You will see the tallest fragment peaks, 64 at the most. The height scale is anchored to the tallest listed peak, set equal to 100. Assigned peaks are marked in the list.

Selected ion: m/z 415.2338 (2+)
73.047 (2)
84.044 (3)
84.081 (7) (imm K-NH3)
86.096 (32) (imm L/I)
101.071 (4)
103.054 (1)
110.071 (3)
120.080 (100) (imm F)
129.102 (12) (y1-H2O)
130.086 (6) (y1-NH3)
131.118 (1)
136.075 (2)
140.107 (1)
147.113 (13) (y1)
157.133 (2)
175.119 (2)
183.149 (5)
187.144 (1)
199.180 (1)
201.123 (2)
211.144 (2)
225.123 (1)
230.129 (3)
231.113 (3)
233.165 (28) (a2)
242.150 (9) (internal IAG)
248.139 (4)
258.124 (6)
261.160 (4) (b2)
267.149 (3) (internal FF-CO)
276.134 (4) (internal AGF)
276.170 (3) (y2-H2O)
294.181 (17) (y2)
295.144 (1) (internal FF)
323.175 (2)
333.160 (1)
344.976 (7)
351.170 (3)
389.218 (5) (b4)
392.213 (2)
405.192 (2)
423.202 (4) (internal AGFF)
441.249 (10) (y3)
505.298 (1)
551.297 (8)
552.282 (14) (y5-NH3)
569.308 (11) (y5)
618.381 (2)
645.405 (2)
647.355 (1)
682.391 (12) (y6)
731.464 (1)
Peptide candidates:
- FIAGFFK (prob. 0.99)
Modified residues: none
Chemical formula: C44H60N8O8
Calculated monoisotopic mass: 828.4534 Da
Error: -0.4 ppm
Matched intensity: 78%
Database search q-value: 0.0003
Species: Escherichia coli
Order not shown by the fragments: A3-G4

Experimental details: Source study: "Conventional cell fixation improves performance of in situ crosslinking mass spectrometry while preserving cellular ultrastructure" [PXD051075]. The study's record names Escherichia coli and Homo sapiens. Sample details: strain: A549; material: cells; treatment: 4% formaldehyde fixation; dose: 1 mM labeling reagent; time: 30 min labeling; medium: Ham's F-12K with 10% FBS. The peptides result from digestion with trypsin. Which instrument and fragmentation? Orbitrap Eclipse and HCD.